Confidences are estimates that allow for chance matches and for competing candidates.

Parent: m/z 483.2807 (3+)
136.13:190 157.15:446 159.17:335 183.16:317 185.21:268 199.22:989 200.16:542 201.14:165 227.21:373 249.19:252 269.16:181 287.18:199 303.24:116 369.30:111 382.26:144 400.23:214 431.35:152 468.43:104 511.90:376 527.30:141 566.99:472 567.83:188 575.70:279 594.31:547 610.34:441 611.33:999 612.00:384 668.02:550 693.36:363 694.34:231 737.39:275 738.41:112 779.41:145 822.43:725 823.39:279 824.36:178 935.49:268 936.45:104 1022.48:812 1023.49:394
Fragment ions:
y10++: 611.33
a2+: 199.22
y8+: 1022.48
y6+: 822.43
y11++: 668.02
y4+: 594.31
y8+ 13C: 1023.49
y8++: 511.90
b2+: 227.21
y5+: 693.36
y6+ 13C: 823.39
y9++: 575.70
b7-H2O+: 737.39
y7+: 935.49
Imm-Y: 136.13
y3+: 431.35
y2+: 303.24
b7-H2O+ 13C: 738.41
b7-H2O++: 369.30
y7+ 13C: 936.45
y7++: 468.43
Proposed sequence: ILAQSIEVYQRK [99%]
Molecular formula: C65H110N18O19 | Error: +0.6 ppm | Stretches of unproven order: R11-K12

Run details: The proteins were cleaved with trypsin. Instrument and fragmentation method: Orbitrap Fusion, HCD. Expect fragment mass errors of up to 0.5 m/z.